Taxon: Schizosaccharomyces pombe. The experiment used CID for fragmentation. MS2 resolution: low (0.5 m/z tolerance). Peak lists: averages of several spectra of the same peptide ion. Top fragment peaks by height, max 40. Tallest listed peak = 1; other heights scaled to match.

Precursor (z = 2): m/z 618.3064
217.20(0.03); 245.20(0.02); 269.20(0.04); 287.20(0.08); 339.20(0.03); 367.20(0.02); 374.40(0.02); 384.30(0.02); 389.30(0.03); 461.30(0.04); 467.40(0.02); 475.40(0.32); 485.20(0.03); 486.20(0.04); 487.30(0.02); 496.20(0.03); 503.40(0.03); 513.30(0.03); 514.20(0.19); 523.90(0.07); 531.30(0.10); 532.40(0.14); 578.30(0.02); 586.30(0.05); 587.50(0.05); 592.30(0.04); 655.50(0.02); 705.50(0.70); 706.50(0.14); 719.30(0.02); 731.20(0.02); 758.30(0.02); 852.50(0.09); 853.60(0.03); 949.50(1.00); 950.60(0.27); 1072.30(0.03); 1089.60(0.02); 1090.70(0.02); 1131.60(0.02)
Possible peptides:
1) DGNPFPFSNLK (99%)
Modified residues: none
Calculated mass: 1234.5982 Da
Source protein: Glutathione peroxidase-like peroxiredoxin gpx1 (gpx1, O59858)
Location: 13-23
Protein's organism: Schizosaccharomyces pombe
Peak annotations:
  269.20 b3-H2O
  287.20 b3
  367.20 b4-NH3
  374.40 y3
  384.30 b4
  461.30 y4
  475.40 y8 2+
  513.30 b5-H2O
  514.20 b5-NH3
  531.30 b5
  532.40 y9 2+
  705.50 y6
  706.50 y6 13C
  758.30 b7-NH3
  852.50 y7
  853.60 y7 13C
  949.50 y8
  950.60 y8 13C
  1089.60 b10